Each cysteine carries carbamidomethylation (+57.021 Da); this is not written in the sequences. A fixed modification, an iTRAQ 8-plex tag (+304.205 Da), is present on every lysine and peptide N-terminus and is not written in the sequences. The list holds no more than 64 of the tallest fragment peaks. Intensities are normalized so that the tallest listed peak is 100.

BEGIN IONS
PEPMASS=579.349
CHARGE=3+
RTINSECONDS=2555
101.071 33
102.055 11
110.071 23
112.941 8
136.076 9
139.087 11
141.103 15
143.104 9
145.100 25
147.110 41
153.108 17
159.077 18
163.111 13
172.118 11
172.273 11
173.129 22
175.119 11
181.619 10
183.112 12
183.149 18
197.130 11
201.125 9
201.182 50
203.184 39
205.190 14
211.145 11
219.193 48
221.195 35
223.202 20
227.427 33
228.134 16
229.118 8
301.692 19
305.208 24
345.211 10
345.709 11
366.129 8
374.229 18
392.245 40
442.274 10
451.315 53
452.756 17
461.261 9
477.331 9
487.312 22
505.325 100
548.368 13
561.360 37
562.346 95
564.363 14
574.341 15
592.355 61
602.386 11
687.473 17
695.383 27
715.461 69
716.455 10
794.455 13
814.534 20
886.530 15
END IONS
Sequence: SLPLVQVDEK
Certainty: confident, 99%
Mods: only the fixed ones; Cleavages seen: 8 of 9; Observed mass: 1735.025 Da; Order not shown by the fragments: D8-E9
Explained peaks: immonium Q 101.071, immonium E 102.055, b1 392.245, y1 451.315, y5-H2O 2+ 452.756, a2 477.331, b2-H2O 487.312, b2 505.325, y2-H2O 562.346, b3 602.386, y3 695.383, b4 715.461, y4 794.455, b5 814.534

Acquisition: The biological source of the sample is Capra hircus. Sample details: strain: Anhui white goat; material: ovary; itraq mix: prepubertal and pubertal ovaries. Digest: trypsin. Spectra from Q Exactive HF.